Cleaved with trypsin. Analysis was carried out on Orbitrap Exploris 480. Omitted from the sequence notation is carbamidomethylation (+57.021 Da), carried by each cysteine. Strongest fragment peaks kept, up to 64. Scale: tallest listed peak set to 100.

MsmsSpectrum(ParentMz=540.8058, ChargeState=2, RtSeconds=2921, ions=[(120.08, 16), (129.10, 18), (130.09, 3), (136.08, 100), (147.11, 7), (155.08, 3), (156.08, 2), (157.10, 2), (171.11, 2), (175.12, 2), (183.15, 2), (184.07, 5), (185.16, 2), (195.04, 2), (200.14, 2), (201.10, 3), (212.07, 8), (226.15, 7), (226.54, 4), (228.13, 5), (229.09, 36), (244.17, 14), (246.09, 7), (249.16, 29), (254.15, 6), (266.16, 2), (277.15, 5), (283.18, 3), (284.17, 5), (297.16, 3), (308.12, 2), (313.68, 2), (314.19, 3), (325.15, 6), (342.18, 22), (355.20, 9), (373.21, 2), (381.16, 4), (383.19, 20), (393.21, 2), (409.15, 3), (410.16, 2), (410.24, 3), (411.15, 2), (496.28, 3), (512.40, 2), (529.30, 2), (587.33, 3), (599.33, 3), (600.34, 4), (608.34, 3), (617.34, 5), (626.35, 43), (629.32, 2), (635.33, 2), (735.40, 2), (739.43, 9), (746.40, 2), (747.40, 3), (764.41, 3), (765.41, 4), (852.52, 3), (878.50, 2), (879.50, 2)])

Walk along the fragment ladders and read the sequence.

The precursor appears at m/z 540.8058 with charge 2+; its neutral mass is 1079.597 Da.

y series, reading in from the C-terminus, initial value water plus a proton (19.018):
y1 147.11: +128.09 = K
y2 244.17: +97.06 = P
y3 373.21: +129.04 = E
y 529.30: +156.09 = perhaps R, or G + V (order unknown)
y 626.35: +97.05 = P
y 739.43: +113.08 = L/I
y 852.52: +113.09 = L/I
Between the last y ion and the whole peptide (MH+): 228.08 = perhaps M + P, or N + N (order unknown)

b series, read from the N-terminus, beginning at a proton (1.007):
b2 229.09: +228.08 = perhaps M + P, or N + N (order unknown)
b3 342.18: +113.09 = L/I

Partial sequence: (228.08 Da)LLP(156.09 Da)EPK. Mass does not tell L from I, so L stands for either.

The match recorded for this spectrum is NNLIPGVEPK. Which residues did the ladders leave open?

The gap of 228.08 is NN, calculated 228.086.
The gap of 156.09 is GV, calculated 156.090.
Peptide mass: 1079.598 Da (calculated).

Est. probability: 99%
Interpreted peaks: {"y1-H2O": 129.10, "y1-NH3": 130.09, "y1": 147.11, "a2": 201.10, "b2-NH3": 212.07, "y2-H2O": 226.15, "b2": 229.09, "y2": 244.17, "internal PGV": 254.15, "y6²⁺": 313.68, "a3": 314.19, "b3-NH3": 325.15, "b3": 342.18, "y3-H2O": 355.20, "y3": 373.21, "internal PGVE": 383.19, "y5": 529.30, "y6-H2O": 608.34, "y6": 626.35, "y7": 739.43, "y8": 852.52}